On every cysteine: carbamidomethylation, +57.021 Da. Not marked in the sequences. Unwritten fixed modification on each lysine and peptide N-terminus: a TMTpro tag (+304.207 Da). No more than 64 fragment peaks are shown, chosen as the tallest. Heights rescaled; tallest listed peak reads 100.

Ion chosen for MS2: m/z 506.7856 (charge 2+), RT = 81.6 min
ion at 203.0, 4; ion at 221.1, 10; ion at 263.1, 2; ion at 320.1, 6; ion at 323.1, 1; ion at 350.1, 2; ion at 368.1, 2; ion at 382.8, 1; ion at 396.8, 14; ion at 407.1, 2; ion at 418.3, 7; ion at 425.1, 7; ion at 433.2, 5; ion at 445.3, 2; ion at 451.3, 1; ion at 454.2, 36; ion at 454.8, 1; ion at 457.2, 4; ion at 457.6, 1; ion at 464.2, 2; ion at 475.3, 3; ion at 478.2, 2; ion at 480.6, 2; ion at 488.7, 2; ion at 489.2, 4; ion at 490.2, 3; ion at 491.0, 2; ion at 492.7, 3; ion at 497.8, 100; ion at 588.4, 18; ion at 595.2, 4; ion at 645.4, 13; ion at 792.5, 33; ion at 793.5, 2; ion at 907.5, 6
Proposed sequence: LGLGFDS
Match confidence: very high, 99%
Competing matches: n/a
Mods: only the fixed ones | Elemental formula: C40[13C]7H74N8[15N]2O14 | Monoisotopic mass: 1011.5562 Da | Neutral mass: 1011.557 Da | Order not shown by the fragments: none
Fragment matches: 203.0 (y2-H2O), 221.1 (y2), 368.1 (y3), 407.1 (y4-H2O), 418.3 (b1), 425.1 (y4), 457.2 (b2-H2O), 475.3 (b2), 497.8 (precursor-H2O++), 588.4 (b3), 595.2 (y6), 645.4 (b4), 792.5 (b5), 793.5 (b5 isotope), 907.5 (b6)

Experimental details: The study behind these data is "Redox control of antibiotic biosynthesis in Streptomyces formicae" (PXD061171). The sample was prepared from Streptomyces formicae. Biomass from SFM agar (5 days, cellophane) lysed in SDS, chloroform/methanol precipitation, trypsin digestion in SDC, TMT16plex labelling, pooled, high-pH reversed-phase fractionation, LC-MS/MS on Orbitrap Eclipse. Sample details: material: whole-cell biomass; medium: SFM agar; time: 5 days growth. Digestion: trypsin. These are CID spectra acquired on Orbitrap Eclipse. The fragment scans are low resolution (about ±0.5 m/z).